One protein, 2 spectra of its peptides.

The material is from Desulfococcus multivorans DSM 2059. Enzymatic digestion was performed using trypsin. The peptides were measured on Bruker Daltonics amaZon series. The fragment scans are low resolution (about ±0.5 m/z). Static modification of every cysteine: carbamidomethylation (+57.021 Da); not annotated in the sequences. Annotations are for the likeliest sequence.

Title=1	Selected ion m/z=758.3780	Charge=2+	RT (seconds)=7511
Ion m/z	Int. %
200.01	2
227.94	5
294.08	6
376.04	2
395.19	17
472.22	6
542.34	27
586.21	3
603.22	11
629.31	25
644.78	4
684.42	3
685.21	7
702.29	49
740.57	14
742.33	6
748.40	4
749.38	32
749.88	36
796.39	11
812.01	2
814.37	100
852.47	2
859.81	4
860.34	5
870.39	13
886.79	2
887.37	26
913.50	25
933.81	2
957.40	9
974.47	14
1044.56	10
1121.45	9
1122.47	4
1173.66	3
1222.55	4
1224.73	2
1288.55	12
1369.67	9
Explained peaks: 200.01 -> a2; 294.08 -> y2; 395.19 -> y3; 472.22 -> b4; 542.34 -> y4; 586.21 -> b5-NH3; 603.22 -> b5; 629.31 -> y5; 644.78 -> y11++; 684.42 -> b6-H2O; 685.21 -> b6-NH3; 702.29 -> b6; 742.33 -> b7-NH3; 749.38 -> parent-H2O++; 796.39 -> y7-H2O; 814.37 -> y7; 870.39 -> b8-NH3; 887.37 -> b8; 913.50 -> y8; 957.40 -> b9-NH3; 974.47 -> b9; 1044.56 -> y9; 1121.45 -> b10; 1122.47 -> b10 isotope; 1173.66 -> y10; 1222.55 -> b11; 1288.55 -> y11; 1369.67 -> b12
Suggested sequence: NLDEMVGQSFTFK
Assignment confidence: almost certain

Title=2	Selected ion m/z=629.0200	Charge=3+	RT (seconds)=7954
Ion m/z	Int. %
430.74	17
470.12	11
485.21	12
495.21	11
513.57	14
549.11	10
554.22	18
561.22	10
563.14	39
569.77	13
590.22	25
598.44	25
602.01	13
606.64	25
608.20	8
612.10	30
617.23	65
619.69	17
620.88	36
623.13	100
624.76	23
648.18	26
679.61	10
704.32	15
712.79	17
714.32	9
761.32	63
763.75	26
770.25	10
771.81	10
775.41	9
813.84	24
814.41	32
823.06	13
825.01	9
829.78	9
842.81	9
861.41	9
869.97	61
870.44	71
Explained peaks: 430.74 -> y8++; 563.14 -> b10++; 623.13 -> parent-H2O+++; 704.32 -> y6; 761.32 -> y7; 770.25 -> b14++; 870.44 -> b16++
Suggested sequence: VKHPSELFSVGDEITVK
Assignment confidence: almost certain

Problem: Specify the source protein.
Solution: Small ribosomal subunit protein bS1 (dsmv_1445, S7U1X6).

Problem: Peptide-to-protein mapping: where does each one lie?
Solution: NLDEMVGQSFTFK (190-202), VKHPSELFSVGDEITVK (275-291).

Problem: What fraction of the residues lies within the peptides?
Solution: A total of 30 of 611 residues (5%).